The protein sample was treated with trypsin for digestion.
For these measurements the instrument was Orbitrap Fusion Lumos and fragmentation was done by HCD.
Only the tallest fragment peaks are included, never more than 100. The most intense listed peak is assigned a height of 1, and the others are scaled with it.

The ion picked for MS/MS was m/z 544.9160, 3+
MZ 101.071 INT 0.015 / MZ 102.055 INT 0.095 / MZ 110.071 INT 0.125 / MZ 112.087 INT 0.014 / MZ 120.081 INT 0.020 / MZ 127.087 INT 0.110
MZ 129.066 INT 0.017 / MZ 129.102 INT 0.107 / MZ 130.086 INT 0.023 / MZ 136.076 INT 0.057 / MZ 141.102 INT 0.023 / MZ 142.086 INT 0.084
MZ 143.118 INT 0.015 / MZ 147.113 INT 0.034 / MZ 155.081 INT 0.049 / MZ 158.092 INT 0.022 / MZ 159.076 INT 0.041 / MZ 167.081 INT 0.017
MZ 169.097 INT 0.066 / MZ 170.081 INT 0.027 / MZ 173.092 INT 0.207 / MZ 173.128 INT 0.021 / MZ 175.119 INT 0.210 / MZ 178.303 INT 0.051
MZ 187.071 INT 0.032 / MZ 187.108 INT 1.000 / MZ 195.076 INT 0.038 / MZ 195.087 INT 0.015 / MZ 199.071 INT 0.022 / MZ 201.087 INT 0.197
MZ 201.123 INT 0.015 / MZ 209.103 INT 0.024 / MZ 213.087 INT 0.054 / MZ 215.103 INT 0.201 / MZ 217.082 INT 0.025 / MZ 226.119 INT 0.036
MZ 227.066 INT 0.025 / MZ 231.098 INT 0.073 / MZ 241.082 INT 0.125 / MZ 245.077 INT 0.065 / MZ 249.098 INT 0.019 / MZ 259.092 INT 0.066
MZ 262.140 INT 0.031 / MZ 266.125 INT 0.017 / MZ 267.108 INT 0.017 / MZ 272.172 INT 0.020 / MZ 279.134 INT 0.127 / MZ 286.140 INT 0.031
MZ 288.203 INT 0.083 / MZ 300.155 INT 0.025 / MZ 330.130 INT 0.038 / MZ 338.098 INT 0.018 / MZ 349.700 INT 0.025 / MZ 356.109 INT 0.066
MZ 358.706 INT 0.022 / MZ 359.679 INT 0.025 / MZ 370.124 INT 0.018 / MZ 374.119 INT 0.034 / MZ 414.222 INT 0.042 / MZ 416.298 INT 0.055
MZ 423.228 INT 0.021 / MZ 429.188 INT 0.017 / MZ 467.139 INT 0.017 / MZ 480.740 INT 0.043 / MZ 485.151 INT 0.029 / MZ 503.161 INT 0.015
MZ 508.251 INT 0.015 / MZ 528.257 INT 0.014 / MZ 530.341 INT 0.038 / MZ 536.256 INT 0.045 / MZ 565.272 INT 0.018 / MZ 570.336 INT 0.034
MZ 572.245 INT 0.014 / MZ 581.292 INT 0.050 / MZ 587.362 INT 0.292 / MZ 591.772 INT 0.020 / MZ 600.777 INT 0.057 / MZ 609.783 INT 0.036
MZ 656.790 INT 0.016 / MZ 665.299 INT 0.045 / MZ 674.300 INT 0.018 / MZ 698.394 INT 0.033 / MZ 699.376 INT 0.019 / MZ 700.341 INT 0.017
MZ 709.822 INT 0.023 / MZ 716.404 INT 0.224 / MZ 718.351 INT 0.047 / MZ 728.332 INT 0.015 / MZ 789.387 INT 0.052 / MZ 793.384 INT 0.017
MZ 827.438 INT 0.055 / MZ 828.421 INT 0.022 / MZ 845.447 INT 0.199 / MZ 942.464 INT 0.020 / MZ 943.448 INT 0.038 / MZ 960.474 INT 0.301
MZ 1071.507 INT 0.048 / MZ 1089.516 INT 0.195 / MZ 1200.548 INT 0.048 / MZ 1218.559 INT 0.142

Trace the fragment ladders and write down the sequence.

A neutral mass of 1631.726 Da follows from the precursor at m/z 544.9160 with charge 3+.

y series, C-terminal end first, starting from the mass of water plus a proton (19.018):
y1 175.119: +156.101 = R
y2 288.203: +113.084 = L/I
y3 416.298: +128.095 = K
y4 530.341: +114.043 = N
y5 587.362: +57.021 = G
y6 716.404: +129.042 = E
y7 845.447: +129.043 = E
y8 960.474: +115.027 = D
y9 1089.516: +129.042 = E
y10 1218.559: +129.043 = E
Subtract the last y ion from the whole peptide (MH+): 414.17 = a gap, left open

b ladder (N-terminus first), start = proton (1.007):
b2 215.103: +214.096 = a gap (could be D + V, in either order)
b3 286.140: +71.037 = A

Given the precursor mass, the b ion at 286.140 and the y ion at 1218.559 break bonds that are 129.04 apart: E

Sequence with mass gaps: (214.096 Da)AEEEDEEGNKLR. Mass does not tell L from I, so L stands for either.

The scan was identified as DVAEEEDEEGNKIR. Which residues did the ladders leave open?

DV accounts for the 214.096 gap (calc. 214.095).
Calculated mass 1631.727 Da; observed 1631.726 Da.

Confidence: very strong
Explained peaks:
187.108	a2
960.474	y8
587.362	y5
716.404	y6
175.119	y1
173.092	int. AE-CO
215.103	b2
845.447	y7
201.087	int. AE
1089.516	y9
1218.559	y10
241.082	int. EE-H2O
102.055	Imm-E
288.203	y2
231.098	int. EE-CO
259.092	int. EE
356.109	int. EED-H2O
245.077	int. ED
600.777	y10-H2O++
827.438	y7-H2O
416.298	y3
1200.548	y10-H2O
1071.507	y9-H2O
665.299	y11-H2O++
536.256	y9-H2O++
480.740	y8++
414.222	y7-H2O++
159.076	int. EG-CO
330.130	int. AEE
530.341	y4
943.448	y8-NH3
609.783	y10++
570.336	y5-NH3
374.119	int. EED
698.394	y6-H2O
187.071	int. EG
286.140	b3
227.066	int. ED-H2O
217.082	int. ED-CO
349.700	y6-H2O++
300.155	int. VAE
709.822	y12++
828.421	y7-NH3
158.092	y1-NH3
358.706	y6++
423.228	y7++
942.464	y8-H2O
699.376	y6-NH3
674.300	y11++
503.161	int. EEED
112.087	Imm-R-NH3